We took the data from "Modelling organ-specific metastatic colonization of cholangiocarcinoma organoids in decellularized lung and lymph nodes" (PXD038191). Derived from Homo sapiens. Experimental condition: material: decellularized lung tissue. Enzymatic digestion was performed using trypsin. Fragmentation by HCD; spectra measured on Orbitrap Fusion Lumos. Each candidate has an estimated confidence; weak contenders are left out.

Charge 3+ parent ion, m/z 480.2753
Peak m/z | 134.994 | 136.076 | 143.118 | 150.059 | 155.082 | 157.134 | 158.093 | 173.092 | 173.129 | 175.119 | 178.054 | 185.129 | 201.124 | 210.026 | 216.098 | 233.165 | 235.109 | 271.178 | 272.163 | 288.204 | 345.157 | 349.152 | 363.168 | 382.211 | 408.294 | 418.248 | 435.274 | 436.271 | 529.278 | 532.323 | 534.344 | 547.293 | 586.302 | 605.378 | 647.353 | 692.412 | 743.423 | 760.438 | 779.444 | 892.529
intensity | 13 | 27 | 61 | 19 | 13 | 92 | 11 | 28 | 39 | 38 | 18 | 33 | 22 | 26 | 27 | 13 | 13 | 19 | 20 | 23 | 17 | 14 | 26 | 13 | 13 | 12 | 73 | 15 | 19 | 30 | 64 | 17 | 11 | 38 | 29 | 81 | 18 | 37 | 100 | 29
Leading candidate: ALFSQISSAVFLR
How sure: very strong
Modified residues: none
Share of listed intensity explained: 66%
Backbone bonds with an ion: 9 of 12
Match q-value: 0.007
Source protein: Laminin subunit alpha-5 (LAMA5, O15230)
Measured neutral mass: 1437.804 Da
Order not shown by the fragments: A1-L2, F3-Q5
Identified fragments: 175.119 = y1; 288.204 = y2; 435.274 = y3; 534.344 = y4; 605.378 = y5; 692.412 = y6; 779.444 = y7; 892.529 = y8; 185.129 = b2; 547.293 = b5; 158.093 = y1-NH3; 271.178 = y2-NH3; 418.248 = y3-NH3; 529.278 = b5-H2O; 157.134 = a2; 173.129 = int. IS-CO; 201.124 = int. IS; 216.098 = int. SQ; 235.109 = int. FS; 345.157 = int. FSQ-H2O; 363.168 = int. FSQ